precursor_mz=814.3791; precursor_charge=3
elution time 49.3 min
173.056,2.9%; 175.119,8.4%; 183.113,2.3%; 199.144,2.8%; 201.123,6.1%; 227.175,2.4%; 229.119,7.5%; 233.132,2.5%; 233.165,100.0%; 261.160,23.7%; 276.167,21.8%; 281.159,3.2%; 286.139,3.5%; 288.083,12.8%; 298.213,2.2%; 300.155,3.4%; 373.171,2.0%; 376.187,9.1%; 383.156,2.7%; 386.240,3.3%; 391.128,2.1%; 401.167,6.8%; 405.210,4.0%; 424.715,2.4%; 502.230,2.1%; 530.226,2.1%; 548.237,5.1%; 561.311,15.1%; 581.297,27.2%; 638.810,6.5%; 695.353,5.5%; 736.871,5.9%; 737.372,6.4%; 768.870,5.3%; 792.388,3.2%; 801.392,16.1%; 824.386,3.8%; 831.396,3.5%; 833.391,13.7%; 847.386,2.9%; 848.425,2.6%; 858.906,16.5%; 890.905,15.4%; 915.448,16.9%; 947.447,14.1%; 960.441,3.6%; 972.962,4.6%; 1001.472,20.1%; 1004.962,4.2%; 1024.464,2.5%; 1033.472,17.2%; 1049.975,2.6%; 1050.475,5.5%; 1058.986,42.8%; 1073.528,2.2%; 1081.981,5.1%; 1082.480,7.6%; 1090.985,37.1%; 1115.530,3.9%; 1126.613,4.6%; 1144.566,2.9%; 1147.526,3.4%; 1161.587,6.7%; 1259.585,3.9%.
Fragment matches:
mz,ion
175.119,y1 +R
276.167,y2 +T
405.210,y3 +E
561.311,y4 +R
281.159,y4++
848.425,y7 +TAD
424.715,y7++
1161.587,y10 +ALE
581.297,y10++
638.810,y11++ +D
695.353,y12++ +I
768.870,y13++ +M[Oxidation]
833.391,y14++ +E
890.905,y15++ +D
947.447,y16++ +L
1004.962,y17++ +D
1033.472,y18++ +G
1090.985,y19++ +D
1147.526,y20++ +L
261.160,b2 +FL
376.187,b3 +D
548.237,b5 +GD
831.396,y7-NH3
960.441,y8-NH3
1073.528,y9-NH3
1144.566,y10-NH3
1259.585,y11-NH3
736.871,y13-CH4SO++
801.392,y14-CH4SO++
824.386,y14-H2O++
858.906,y15-CH4SO++
915.448,y16-CH4SO++
972.962,y17-CH4SO++
1001.472,y18-CH4SO++
1024.464,y18-H2O++
1058.986,y19-CH4SO++
1081.981,y19-H2O++
1082.480,y19-NH3++
1115.530,y20-CH4SO++
530.226,b5-H2O
233.165,a2
173.056,int DG
201.123,int LD-CO
229.119,int LD
286.139,int LDG
288.083,int DGD
300.155,int IDA
401.167,int LDGD
502.230,int DRET
737.372,y13-CH4SO++ 13C
ID: FLDGDLDEM[Oxidation]IDALETADRETR (almost certain)
Modifications: oxidation on M9
Elemental formula: C101H161N27O41S
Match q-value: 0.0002
Source protein: Peptide chain release factor 1 (prfA, B5Y8S6)
Location: 332-352
Protein's organism: Coprothermobacter proteolyticus

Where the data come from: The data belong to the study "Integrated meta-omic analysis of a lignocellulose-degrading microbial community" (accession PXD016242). Recorded for this sample: organism: SEM1b microbial consortium (Ruminiclostridium thermocellum, Coprothermobacter proteolyticus, Methanothermobacter thermautotrophicus and others); material: cells from culture; medium: spruce cellulose medium; time: 23 h. Enzyme: trypsin. Tandem mass spectra were obtained on Q Exactive by means of HCD fragmentation.